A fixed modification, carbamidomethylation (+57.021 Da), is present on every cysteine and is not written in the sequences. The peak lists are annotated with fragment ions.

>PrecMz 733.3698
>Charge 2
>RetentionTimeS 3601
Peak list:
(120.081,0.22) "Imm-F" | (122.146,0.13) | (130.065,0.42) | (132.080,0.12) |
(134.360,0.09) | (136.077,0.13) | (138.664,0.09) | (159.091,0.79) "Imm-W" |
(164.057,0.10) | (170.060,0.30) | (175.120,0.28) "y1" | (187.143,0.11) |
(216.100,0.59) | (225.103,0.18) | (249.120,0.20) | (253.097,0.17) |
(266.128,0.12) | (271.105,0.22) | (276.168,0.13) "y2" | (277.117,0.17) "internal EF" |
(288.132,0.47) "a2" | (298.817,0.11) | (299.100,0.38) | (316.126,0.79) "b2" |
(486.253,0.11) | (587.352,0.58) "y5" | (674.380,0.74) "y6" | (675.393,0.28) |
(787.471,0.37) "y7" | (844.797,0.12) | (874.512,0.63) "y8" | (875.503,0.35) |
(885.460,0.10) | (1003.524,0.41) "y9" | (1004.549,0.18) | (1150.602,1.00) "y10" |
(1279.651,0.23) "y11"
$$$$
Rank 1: WEFESLSPTLTR
Probability correct: 0.99
Elemental formula: C67H100N16O21 | Mass error: +0.1 ppm | Share of listed intensity explained: 60% | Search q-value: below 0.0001 | Protein match: Uncharacterized protein Rv0088 (Rv0088, P9WM73) | Organism: Mycobacterium tuberculosis | Measured neutral mass: 1464.725 Da

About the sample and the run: Sampled organism(s): Mycobacterium tuberculosis. Recorded for this sample: material: cells; medium: Middlebrook 7H9 with OADC; extract: whole-cell lysate, in-gel trypsin digest. The proteins underwent trypsin digestion. MS instrument: Q Exactive.